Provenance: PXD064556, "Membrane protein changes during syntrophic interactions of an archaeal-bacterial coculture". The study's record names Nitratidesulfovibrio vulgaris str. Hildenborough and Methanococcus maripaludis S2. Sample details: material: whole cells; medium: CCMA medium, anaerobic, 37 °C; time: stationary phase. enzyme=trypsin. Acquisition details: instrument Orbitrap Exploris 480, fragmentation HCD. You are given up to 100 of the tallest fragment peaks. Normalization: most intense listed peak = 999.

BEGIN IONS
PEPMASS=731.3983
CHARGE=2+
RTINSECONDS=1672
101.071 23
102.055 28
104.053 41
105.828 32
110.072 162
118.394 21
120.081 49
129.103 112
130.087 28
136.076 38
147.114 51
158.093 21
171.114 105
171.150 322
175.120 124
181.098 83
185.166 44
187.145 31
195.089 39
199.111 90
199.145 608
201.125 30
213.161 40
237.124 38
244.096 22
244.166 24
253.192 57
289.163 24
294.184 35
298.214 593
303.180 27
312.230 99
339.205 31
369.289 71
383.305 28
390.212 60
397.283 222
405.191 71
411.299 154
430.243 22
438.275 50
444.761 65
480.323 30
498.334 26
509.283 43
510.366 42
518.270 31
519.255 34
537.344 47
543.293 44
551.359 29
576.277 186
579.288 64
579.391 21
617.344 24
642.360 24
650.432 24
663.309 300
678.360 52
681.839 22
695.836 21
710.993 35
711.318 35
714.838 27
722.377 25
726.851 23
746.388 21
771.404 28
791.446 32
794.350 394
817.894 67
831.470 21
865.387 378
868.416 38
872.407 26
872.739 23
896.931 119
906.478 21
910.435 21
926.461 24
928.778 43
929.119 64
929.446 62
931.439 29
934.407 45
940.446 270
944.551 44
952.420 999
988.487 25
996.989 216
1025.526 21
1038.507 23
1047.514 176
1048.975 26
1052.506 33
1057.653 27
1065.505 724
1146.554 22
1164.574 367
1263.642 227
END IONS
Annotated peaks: 175.12 y1 +R | 289.16 y2 +N | 390.21 y3 +T | 519.26 y4 +E | 576.28 y5 +G | 663.31 y6 +S | 794.35 y7 +M | 865.39 y8 +A | 952.42 y9 +S | 1065.51 y10 +L | 1164.57 y11 +V | 1263.64 y12 +V | 199.15 b2 +VV | 298.21 b3 +V | 397.28 b4 +V | 510.37 b5 +L | 158.09 y1-NH3 | 934.41 y9-H2O | 1146.55 y11-H2O | 579.39 b6-H2O | 650.43 b7-H2O | 171.15 a2 | 369.29 a4 | 185.17 int VL-CO | 201.13 int LS | 213.16 int VL | 312.23 int VVL | 411.30 int VVVL | 102.06 imm(E) | 104.05 imm(M)
Assignment: VVVVLSAMSGETNR
Confidence in the match: 0.99
Modified residues: none
Molecular formula: C61H108N18O21S
Precursor mass error: +11.2 ppm
Intensity explained: 64%
Taxon: Nitratidesulfovibrio vulgaris
Measured neutral mass: 1460.782 Da
Residues whose order the peaks leave open: none